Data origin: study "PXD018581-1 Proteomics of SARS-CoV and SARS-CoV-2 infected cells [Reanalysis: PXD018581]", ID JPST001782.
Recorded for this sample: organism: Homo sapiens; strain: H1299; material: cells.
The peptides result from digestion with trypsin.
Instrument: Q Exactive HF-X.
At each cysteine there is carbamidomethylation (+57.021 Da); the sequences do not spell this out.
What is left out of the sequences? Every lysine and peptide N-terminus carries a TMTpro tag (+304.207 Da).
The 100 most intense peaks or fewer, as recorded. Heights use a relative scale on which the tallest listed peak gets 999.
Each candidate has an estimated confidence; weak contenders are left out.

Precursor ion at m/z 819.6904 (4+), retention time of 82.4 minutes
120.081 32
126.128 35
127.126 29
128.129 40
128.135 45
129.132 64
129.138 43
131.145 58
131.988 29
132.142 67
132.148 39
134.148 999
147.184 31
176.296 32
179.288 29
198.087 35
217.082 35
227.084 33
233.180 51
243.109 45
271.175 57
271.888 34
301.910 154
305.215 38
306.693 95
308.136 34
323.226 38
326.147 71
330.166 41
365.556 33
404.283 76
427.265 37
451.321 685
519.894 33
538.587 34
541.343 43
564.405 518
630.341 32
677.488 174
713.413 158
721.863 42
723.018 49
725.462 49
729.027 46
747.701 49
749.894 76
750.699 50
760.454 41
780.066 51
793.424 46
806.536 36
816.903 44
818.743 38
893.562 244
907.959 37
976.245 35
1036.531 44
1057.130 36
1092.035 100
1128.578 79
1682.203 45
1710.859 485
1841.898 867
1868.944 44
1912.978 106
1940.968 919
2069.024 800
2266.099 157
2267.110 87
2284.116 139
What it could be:
  VHAIQCDVRDPDMVQNTVSELIK - firm, 99%
Theoretical neutral mass: 3274.7299 Da
Bond coverage: 18 of 22
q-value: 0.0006
Measured neutral mass: 3274.732 Da
Peak assignments:
y1	451.321
y2	564.405
y3	677.488
y4	806.536
y5	893.562
b1	404.283
b2	541.343
b2++	271.175
b3++	306.693
b4	725.462
b5++	427.265
b7	1128.578
b10++	749.894
b12	1710.859
b13	1841.898
b14	1940.968
b15	2069.024
b16++	1092.035
b17	2284.116
b17-H2O	2266.099
a14	1912.978
internal-SE	217.082
internal-QN	243.109
internal-SEL	330.166
whole tag	305.215
tag reporter	126.128
tag reporter	127.126
tag reporter	128.129
tag reporter	128.135
tag reporter	129.132
tag reporter	129.138
tag reporter	131.145
tag reporter	132.142
tag reporter	132.148
tag reporter	134.148
b17-H2O iso1	2267.110